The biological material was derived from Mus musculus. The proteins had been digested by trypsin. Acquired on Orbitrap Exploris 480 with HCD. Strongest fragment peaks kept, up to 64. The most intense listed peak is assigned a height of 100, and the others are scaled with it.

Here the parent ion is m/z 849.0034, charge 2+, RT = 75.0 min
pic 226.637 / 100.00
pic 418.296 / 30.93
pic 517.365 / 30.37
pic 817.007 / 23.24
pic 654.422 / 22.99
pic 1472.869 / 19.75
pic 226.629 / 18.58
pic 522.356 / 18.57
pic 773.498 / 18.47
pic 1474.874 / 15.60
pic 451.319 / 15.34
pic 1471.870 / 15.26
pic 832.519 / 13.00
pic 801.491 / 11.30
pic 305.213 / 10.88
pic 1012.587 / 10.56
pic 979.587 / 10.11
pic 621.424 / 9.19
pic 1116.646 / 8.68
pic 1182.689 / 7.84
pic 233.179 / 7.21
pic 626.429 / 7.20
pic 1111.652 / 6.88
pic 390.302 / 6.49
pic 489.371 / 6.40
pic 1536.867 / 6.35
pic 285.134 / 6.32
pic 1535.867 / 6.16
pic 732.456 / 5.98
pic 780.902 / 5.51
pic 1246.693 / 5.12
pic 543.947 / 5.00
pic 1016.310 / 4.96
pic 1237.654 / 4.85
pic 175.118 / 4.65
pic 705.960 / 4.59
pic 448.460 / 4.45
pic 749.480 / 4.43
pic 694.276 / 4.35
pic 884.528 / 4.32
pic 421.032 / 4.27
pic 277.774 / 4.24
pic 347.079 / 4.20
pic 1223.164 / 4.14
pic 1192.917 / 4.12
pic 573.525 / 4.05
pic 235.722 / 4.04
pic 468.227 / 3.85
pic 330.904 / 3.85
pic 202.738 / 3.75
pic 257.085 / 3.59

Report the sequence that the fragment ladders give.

The precursor m/z of 849.0034 at charge 2+ translates to a neutral mass of 1695.992 Da.

Start at 19.018 (water plus a proton) and follow the y series from the C-terminus:
y1 451.319: +432.301 = K(+304.21)
y2 522.356: +71.037 = A
y3 621.424: +99.068 = V
y4 749.480: +128.056 = Q
From the last y ion to the whole peptide (MH+): 947.52 = unidentified residues

Stepping through the b ions from the N-terminus, beginning from a proton (1.007):
b1 418.296: +417.289 = L/I with the terminal +304.21
b2 517.365: +99.069 = V
b3 654.422: +137.057 = H
b4 801.491: +147.069 = F
b? 1246.693: +445.202 = unidentified residues
What remains between the final b ion and the whole peptide (MH+, less water)? 432.30 = K(+304.21)

Given the precursor mass, the b ion at 801.491 and the y ion at 749.480 break bonds that are 147.04 apart: M(+15.99)

The spectrum is assigned to [TMTpro]-LVHFM[Oxidation]QVAK[TMTpro], calculated mass 1695.999 Da. The mass differences alone cannot distinguish L from I.

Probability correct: 99%
Labelled peaks: [(418.296, "b1"), (517.365, "b2"), (817.007, "precursor-CH4SO(2+)"), (654.422, "b3"), (522.356, "y2"), (773.498, "a4"), (451.319, "y1"), (832.519, "y5-CH4SO"), (801.491, "b4"), (305.213, "intact tag"), (1012.587, "b6-CH4SO"), (979.587, "y6-CH4SO"), (621.424, "y3"), (1116.646, "y7-CH4SO"), (1182.689, "b8-CH4SO"), (626.429, "a3"), (1111.652, "b7-CH4SO"), (390.302, "a1"), (489.371, "a2"), (732.456, "y4-NH3"), (1246.693, "b8"), (749.480, "y4"), (884.528, "b5-CH4SO")]